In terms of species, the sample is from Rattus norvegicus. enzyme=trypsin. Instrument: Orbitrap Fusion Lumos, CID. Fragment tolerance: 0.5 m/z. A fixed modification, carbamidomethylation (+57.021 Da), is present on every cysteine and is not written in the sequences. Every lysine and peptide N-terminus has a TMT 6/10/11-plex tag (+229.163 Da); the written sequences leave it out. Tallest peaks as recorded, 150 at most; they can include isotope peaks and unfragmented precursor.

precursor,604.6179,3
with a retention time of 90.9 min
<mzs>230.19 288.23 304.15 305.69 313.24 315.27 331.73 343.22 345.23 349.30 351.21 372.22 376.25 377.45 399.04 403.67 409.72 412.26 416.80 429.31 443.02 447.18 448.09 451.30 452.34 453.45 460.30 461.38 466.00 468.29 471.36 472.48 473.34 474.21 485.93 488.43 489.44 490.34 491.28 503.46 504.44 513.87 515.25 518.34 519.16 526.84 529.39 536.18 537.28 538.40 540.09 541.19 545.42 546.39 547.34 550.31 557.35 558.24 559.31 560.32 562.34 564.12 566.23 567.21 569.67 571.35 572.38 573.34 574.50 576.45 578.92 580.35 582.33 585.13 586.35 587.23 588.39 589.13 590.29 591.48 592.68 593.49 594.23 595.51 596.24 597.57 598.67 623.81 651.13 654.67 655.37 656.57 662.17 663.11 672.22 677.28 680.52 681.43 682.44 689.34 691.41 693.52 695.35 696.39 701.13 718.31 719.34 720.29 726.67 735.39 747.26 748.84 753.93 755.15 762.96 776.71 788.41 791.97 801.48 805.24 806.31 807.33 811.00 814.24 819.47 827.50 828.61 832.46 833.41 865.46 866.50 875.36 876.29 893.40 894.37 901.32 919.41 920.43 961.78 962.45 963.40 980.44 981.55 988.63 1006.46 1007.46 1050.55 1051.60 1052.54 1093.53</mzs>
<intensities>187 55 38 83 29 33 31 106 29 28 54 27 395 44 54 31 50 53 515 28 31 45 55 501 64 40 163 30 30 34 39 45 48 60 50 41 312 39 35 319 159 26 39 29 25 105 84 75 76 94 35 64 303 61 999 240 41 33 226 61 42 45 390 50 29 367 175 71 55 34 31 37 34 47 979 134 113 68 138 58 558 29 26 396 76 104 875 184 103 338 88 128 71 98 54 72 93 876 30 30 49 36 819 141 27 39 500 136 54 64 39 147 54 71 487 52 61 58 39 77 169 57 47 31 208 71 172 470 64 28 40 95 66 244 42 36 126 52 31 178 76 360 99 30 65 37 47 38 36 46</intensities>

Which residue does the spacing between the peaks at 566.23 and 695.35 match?
The gap equals 129.12 and corresponds to glutamate (E), which has a residue mass of 129.04.

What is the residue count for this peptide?
Its length is 13 residues.

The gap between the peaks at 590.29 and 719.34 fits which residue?
The peaks are 129.05 apart, matching glutamate (E) with residue mass 129.04.

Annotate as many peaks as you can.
[(288.23, "y2"), (451.30, "y3"), (566.23, "y4"), (695.35, "y5"), (832.46, "y6"), (416.80, "y6^2+"), (919.41, "y7"), (460.30, "y7^2+"), (1006.46, "y8"), (1093.53, "y9"), (547.34, "y9^2+"), (655.37, "y11^2+"), (343.22, "b1"), (590.29, "b3"), (719.34, "b4"), (806.31, "b5"), (893.40, "b6"), (980.44, "b7"), (559.31, "b8^2+"), (623.81, "b9^2+"), (681.43, "b10^2+"), (762.96, "b11^2+"), (819.47, "b12^2+"), (538.40, "y9-H2O^2+"), (875.36, "b6-H2O"), (962.45, "b7-H2O"), (550.31, "b8-H2O^2+"), (315.27, "a1"), (562.34, "a3"), (598.67, "p-H2O^3+"), (452.34, "y3 13C"), (567.21, "y4 13C"), (591.48, "b3 13C"), (696.39, "y5 13C"), (720.29, "b4 13C"), (807.33, "b5 13C"), (833.41, "y6 13C"), (876.29, "b6-H2O 13C"), (894.37, "b6 13C"), (920.43, "y7 13C"), (963.40, "b7-H2O 13C"), (981.55, "b7 13C"), (1007.46, "y8 13C")]

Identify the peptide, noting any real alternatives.
#1 ICSESSSHEDYIR	almost certain, 99%

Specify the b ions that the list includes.
b1, b3, b4, b5, b6, b7, b8, b9, b10, b11 and b12.

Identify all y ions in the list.
y2, y3, y4, y5, y6, y7, y8, y9 and y11.

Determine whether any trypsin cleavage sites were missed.
Count: 0.